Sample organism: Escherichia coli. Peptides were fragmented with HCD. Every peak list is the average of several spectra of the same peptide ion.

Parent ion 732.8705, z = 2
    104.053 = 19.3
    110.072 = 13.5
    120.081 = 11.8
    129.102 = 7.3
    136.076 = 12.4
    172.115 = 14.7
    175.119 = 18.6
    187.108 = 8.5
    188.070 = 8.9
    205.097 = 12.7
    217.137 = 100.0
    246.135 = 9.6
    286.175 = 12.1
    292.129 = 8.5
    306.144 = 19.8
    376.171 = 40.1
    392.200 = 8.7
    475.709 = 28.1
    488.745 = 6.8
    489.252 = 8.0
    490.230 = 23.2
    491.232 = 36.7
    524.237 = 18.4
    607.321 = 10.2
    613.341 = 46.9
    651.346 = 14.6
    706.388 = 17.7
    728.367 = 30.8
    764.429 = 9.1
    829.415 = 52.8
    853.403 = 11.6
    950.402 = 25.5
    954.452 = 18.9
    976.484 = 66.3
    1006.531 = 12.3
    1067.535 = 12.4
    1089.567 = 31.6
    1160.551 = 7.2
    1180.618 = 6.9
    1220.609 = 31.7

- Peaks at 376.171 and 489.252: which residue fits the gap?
  Taking the difference yields 113.081, in agreement with leucine or isoleucine (L/I), residue mass 113.084.

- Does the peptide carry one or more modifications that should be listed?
  Yes. Reportable: deamidation on N7.

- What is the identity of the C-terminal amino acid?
  R = arginine.

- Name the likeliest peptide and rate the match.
  MIMLFTN[+0.9840]SHTIR (very strong)

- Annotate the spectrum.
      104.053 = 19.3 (imm(M))
    110.072 = 13.5 (imm(H))
    120.081 = 11.8 (imm(F))
    129.102 = 7.3 (none)
    136.076 = 12.4 (none)
    172.115 = 14.7 (none)
    175.119 = 18.6 (y_1)
    187.108 = 8.5 (none)
    188.070 = 8.9 (none)
    205.097 = 12.7 (none)
    217.137 = 100.0 (a_2)
    246.135 = 9.6 (none)
    286.175 = 12.1 (none)
    292.129 = 8.5 (none)
    306.144 = 19.8 (none)
    376.171 = 40.1 (b_3)
    392.200 = 8.7 (internal-MLF)
    475.709 = 28.1 (none)
    488.745 = 6.8 (y_8^2+)
    489.252 = 8.0 (b_4)
    490.230 = 23.2 (none)
    491.232 = 36.7 (none)
    524.237 = 18.4 (none)
    607.321 = 10.2 (none)
    613.341 = 46.9 (y_5)
    651.346 = 14.6 (none)
    706.388 = 17.7 (none)
    728.367 = 30.8 (y_6)
    764.429 = 9.1 (none)
    829.415 = 52.8 (y_7)
    853.403 = 11.6 (none)
    950.402 = 25.5 (none)
    954.452 = 18.9 (none)
    976.484 = 66.3 (y_8)
    1006.531 = 12.3 (none)
    1067.535 = 12.4 (none)
    1089.567 = 31.6 (y_9)
    1160.551 = 7.2 (none)
    1180.618 = 6.9 (none)
    1220.609 = 31.7 (y_10)

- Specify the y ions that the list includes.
  y1, y5, y6, y7, y8, y9 and y10.